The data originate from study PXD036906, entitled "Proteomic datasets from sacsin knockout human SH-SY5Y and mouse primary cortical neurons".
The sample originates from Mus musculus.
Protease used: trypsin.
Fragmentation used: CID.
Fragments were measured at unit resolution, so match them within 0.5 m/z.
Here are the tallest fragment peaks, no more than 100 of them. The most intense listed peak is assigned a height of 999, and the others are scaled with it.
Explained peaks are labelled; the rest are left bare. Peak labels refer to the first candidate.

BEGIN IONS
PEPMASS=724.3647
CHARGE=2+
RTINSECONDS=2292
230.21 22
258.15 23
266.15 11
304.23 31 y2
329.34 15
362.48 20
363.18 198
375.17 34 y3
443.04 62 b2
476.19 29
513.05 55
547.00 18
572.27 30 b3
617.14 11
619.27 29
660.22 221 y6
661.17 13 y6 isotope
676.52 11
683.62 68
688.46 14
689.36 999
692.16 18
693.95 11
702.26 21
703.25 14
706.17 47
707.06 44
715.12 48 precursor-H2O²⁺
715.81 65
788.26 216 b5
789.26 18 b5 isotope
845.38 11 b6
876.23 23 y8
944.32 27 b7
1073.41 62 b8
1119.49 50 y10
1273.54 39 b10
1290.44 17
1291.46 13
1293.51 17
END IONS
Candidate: (+229.16)-VNETDGVEAER (confidence 99%)
Modifications: a TMT 6/10/11-plex tag on the N-terminus
Formula: C56[13C]4H99N16[15N]O24
Precursor mass error: -0.3 ppm
Explained intensity: 33%
Bonds covered: 9 of 10
Protein: Nucleolar protein 4 (Nol4, P60954)
Measured neutral mass: 1446.715 Da